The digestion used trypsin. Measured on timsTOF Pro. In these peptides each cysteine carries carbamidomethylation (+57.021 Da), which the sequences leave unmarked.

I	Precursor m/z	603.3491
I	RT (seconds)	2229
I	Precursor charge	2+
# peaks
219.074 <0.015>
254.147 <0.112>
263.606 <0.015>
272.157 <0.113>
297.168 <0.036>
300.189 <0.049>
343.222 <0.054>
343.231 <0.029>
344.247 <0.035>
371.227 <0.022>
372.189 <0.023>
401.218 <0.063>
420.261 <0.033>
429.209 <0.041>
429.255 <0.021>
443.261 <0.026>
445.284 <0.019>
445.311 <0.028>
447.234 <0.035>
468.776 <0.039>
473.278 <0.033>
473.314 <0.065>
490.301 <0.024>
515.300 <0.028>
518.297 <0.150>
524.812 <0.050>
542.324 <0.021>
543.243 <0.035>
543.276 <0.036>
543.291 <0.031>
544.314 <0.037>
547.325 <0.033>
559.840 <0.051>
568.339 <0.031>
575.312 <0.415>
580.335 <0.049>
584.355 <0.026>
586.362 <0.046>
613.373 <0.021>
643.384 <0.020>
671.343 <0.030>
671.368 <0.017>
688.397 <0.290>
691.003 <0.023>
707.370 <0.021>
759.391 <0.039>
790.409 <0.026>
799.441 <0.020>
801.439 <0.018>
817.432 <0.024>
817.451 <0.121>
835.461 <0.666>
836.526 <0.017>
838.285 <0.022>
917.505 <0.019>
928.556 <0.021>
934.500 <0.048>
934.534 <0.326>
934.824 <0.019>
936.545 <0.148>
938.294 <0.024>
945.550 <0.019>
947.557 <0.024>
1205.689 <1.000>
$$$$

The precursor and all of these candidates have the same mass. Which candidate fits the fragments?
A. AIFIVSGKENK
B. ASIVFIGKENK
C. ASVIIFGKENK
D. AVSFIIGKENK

Answer B: ASIVFIGKENK. The b and y ion matches total 6 for A, 9 for B, 7 for C and 5 for D.

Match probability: 99%
Assignments: 254.147 (b3-H2O); 272.157 (b3); 300.189 (SIV internal); 343.231 (a4); 371.227 (b4); 372.189 (y3-H2O); 429.209 (GKEN internal); 473.278 (b9++); 473.314 (IVFI internal); 490.301 (a5); 515.300 (y9-H2O++); 518.297 (b5); 575.312 (y5); 613.373 (b6-H2O); 671.368 (y6-NH3); 688.397 (b7); 817.451 (y7-H2O); 835.461 (y7); 917.505 (y8-NH3); 934.534 (y8); 945.550 (b9); 1205.689 (prec)